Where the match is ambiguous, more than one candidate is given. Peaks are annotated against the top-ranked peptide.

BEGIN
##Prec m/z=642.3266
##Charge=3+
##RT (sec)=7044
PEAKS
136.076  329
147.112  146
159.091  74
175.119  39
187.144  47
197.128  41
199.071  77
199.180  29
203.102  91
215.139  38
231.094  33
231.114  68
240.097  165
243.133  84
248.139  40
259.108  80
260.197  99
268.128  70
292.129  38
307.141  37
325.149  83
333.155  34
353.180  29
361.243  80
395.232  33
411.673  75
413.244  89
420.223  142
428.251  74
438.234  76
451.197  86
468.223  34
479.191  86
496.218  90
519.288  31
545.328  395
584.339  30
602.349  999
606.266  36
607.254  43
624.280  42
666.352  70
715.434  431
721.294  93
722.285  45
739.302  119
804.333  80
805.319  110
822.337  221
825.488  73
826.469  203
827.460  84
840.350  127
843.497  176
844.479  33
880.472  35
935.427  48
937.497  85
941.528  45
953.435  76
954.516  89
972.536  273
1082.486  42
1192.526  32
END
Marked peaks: 147.112 = y(1) | 260.197 = y(2) | 361.243 = y(3) | 545.328 = y(5) | 602.349 = y(6) | 715.434 = y(7) | 843.497 = y(8) | 972.536 = y(9) | 333.155 = b(3) | 496.218 = b(4) | 624.280 = b(5) | 739.302 = b(6) | 840.350 = b(7) | 953.435 = b(8) | 1082.486 = b(9) | 584.339 = y(6)-H2O | 825.488 = y(8)-H2O | 826.469 = y(8)-NH3 | 413.244 = y(8)-H2O 2+ | 954.516 = y(9)-H2O | 259.108 = b(2)-NH3 | 479.191 = b(4)-NH3 | 606.266 = b(5)-H2O | 607.254 = b(5)-NH3 | 721.294 = b(6)-H2O | 822.337 = b(7)-H2O | 935.427 = b(8)-H2O | 1192.526 = b(10)-H2O | 248.139 = a(2) | 468.223 = a(4) | 187.144 = internal-TL-CO | 197.128 = internal-TL-H2O | 215.139 = internal-TL | 243.133 = internal-LE | 292.129 = internal-YQ | 136.076 = Y immonium
Likeliest peptide: QFGYQDTLEQLGPSTIK [99%]
Elemental formula: C86H133N21O29 | Calculated mass: 1923.9578 Da | Share of listed intensity explained: 72% | Backbone bonds with an ion: 13 of 16 | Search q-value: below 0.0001 | Taxon: Mus musculus | Residues the ladder does not order: Q1-G3, P13-S14

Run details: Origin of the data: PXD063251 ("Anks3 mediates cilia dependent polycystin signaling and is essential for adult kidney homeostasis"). Derived from Mus musculus. Sample details: strain: Pkd1 flox/flox; Pax8rtTA; TetOCre; material: primary kidney cell culture; extract: anti-Anks3 immunoprecipitate, 75 kDa gel band. Proteolysis: trypsin. MS instrument: Q Exactive Plus.